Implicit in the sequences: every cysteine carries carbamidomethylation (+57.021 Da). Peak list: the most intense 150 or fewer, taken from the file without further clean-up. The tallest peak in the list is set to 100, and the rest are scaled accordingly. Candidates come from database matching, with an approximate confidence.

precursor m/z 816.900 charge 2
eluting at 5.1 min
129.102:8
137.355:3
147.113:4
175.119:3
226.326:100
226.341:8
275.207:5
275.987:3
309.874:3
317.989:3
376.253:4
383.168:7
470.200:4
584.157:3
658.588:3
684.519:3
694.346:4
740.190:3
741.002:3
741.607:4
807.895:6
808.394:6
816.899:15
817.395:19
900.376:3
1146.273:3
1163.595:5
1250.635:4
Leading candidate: ASSHSSQSQGGGSVTKK (high, 90%)
Modifications: none
Chemical formula: C64H109N23O27
Bond coverage: 7 of 16
Neutral mass: 1631.785 Da
Residues the ladder does not order: A1-S3, S6-Q9, G10-V14
Fragment matches: 129.10 (y_1-H2O) | 147.11 (y_1) | 275.21 (y_2) | 376.25 (y_3) | 383.17 (b_4) | 470.20 (b_5) | 694.35 (y_14^2) | 807.90 (parent-H2O^2) | 808.39 (parent-H2O^2 13C) | 816.90 (parent^2) | 817.40 (parent^2 13C) | 900.38 (b_9) | 1163.60 (y_12) | 1250.64 (y_13)

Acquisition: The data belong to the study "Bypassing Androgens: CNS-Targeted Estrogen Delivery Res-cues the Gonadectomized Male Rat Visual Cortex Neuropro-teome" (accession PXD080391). The sample was sourced from Rattus norvegicus. Recorded for this sample: strain: Brown Norway; material: visual cortex. Enzymatic digestion was performed using trypsin. Instrument | Orbitrap Exploris 480.